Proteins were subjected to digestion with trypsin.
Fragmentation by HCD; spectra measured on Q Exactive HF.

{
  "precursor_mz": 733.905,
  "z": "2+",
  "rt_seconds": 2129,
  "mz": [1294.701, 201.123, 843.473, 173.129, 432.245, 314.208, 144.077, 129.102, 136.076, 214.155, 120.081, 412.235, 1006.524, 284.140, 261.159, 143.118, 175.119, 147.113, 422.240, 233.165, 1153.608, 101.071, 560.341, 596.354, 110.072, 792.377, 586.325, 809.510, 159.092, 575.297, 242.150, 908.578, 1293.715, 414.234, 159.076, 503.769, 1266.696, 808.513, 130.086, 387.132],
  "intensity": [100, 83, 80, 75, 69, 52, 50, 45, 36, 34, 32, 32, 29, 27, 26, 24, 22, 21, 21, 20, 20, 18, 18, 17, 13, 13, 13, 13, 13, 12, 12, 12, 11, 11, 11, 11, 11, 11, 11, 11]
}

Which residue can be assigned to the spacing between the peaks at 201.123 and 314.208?
The difference is 113.085, which corresponds to leucine or isoleucine (L/I), residue mass 113.084.

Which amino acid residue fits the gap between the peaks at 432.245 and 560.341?
Between the peaks lies a gap of 128.096, matching lysine (K), for which the residue mass is 128.095.

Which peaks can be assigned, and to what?
120.08: F immonium; 129.10: y1-H2O; 130.09: y1-NH3; 136.08: Y immonium; 147.11: y1; 159.09: W immonium; 173.13: a2; 201.12: b2; 233.17: internal LF-CO; 261.16: internal LF; 284.14: internal PW; 314.21: b3; 412.24: internal PWK; 414.23: y4-H2O; 422.24: y7++; 432.25: y4; 503.77: y8++; 560.34: y5; 575.30: internal YPWK; 843.47: y7; 1153.61: y9; 1266.70: y10

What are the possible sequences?
TVLFYPWKPTSK (0.99)

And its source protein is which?
Beta-mannosidase (MANBA, A0A9L0TSA5), residues 856 to 867.

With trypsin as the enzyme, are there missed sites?
Missed cleavages: none.